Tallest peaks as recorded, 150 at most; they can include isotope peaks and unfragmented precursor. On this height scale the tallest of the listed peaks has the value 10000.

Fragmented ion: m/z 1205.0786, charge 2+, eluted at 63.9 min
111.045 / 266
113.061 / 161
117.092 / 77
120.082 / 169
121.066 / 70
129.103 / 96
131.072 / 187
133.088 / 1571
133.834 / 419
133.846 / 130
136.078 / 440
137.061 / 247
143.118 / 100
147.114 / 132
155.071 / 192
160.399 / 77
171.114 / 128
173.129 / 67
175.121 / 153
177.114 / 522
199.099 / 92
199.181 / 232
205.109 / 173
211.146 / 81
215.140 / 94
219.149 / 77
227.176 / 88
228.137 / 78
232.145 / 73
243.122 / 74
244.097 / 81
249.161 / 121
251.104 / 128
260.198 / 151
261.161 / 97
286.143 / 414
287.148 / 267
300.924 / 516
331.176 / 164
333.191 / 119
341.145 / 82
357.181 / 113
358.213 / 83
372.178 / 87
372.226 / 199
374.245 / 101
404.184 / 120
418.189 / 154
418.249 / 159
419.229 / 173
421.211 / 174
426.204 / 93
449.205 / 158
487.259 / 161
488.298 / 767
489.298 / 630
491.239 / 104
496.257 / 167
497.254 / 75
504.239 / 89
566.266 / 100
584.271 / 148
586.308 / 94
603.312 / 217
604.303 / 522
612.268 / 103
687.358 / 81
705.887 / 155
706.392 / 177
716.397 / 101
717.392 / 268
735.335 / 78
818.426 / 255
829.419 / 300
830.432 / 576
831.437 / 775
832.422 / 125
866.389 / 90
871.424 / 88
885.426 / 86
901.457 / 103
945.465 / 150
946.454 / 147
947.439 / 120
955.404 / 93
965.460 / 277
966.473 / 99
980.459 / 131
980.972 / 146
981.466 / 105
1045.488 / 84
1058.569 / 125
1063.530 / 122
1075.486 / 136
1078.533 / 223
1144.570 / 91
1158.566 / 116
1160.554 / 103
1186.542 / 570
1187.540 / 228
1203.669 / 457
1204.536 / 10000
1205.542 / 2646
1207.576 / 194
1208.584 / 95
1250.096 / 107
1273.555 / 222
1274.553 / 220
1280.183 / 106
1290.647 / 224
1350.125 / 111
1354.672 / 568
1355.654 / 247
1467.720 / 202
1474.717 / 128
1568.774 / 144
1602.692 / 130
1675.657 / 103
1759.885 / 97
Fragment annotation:
F immonium: 120.08
y1-H2O: 129.10
Y immonium: 136.08
a2: 143.12
y1: 147.11
b2: 171.11
y2: 260.20
b3: 286.14
y3: 374.25
a4: 421.21
b4: 449.21
a5: 584.27
y5: 604.30
b5: 612.27
y6: 717.39
y7: 818.43
y8-H2O: 947.44
y8: 965.46
y16^2+: 980.97
y16^2+ iso1: 981.47
y9: 1078.53
y10: 1207.58
y10 iso1: 1208.58
y11: 1354.67
y12: 1467.72
y13: 1568.77
What it could be:
- GLDYYNDTIFEIM[+15.9949]TLDDNLK [possible, 50%]
- GLDYYNDTIFEIM[+15.9949]TIDDNLK [possible, 50%]
Mass alone cannot separate the I and L versions.

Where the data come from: Digestion protease: trypsin. Run on Q Exactive HF-X, fragmented with HCD.